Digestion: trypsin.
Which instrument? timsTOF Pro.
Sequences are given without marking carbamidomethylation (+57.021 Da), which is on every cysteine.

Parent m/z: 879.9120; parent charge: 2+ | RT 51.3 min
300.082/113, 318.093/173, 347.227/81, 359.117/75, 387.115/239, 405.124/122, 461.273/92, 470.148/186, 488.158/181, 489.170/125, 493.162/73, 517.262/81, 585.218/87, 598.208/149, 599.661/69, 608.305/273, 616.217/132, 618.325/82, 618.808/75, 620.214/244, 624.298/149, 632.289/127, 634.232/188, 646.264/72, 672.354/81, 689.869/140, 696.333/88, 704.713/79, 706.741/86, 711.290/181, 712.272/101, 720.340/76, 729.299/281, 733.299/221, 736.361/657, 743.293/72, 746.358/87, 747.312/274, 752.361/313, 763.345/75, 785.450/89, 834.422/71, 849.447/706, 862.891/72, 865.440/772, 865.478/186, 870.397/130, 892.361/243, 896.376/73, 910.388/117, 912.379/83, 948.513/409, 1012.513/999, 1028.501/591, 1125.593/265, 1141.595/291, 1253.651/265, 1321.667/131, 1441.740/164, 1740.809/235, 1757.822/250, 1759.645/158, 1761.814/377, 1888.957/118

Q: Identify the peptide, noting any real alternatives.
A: EDSSSQLYLQM(ox)NSLK
Probability: 99%

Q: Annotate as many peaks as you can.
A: y_8 = 1012.513, y_7 = 849.447, y_6 = 736.361, y_8-64 = 948.513, b_7-18 = 729.299, b_7 = 747.312, y_5 = 608.305, y_9 = 1125.593, y_10 = 1253.651, b_8-18 = 892.361, b_6 = 634.232, b_5-18 = 488.158, b_6-18 = 616.217, y_4 = 461.273, y_7-64 = 785.450, y_10-18^2 = 618.325, y_3 = 347.227

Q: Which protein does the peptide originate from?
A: Ig-like domain-containing protein (A0A8C1LZM1, Cyprinus carpio), residues 73 to 87 (shared; other genes: 1).

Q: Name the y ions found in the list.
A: y3, y4, y5, y6, y7, y8, y9 and y10.